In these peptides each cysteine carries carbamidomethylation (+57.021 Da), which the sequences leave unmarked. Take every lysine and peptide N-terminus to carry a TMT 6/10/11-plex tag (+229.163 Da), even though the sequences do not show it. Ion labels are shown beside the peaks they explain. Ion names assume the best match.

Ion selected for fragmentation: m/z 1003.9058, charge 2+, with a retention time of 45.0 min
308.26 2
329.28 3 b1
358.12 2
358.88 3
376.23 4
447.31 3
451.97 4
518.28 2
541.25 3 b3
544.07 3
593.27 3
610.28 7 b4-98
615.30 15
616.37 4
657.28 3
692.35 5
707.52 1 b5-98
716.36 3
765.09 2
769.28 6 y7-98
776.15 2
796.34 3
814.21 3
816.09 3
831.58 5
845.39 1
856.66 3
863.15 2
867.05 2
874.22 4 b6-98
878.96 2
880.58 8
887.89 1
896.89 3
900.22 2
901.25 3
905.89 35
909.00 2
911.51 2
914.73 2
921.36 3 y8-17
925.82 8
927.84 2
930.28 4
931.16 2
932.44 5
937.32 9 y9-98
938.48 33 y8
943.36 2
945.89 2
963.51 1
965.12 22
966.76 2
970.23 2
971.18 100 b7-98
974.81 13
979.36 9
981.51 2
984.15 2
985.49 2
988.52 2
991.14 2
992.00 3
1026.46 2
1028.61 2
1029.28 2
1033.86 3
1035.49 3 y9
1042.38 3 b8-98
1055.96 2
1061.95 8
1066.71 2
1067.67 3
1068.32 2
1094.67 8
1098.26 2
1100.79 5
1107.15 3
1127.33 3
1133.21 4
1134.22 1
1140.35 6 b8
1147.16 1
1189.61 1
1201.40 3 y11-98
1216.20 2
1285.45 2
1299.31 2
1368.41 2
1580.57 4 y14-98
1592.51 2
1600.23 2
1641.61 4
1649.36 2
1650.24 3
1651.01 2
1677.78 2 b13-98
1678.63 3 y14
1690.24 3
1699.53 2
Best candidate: VPDS(ph)PS(ph)PAPS(ph)LEEGR (0.98)
PTMs: phosphorylation on S4, phosphorylation on S6 and phosphorylation on S10; Formula: C73[13C]4H127N19[15N]O36P3; Calculated monoisotopic mass: 2005.8039 Da; Matched intensity: 38%; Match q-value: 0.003; Protein match: Dachshund homolog 1 (DACH1, Q9UI36); Taxon: Homo sapiens; Observed mass: 2005.797 Da; Stretches of unproven order: P2-D3, S4-S6, P9-R15

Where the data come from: Sample organism: Homo sapiens. Recorded for this sample: strain: HEK293T; material: cells; extract: phosphopeptide enrichment (Fe-NTA); fraction: 2. The peptides result from digestion with trypsin. How were the spectra acquired? On Orbitrap Fusion Lumos, using CID. Fragment m/z values are accurate only to about 0.5.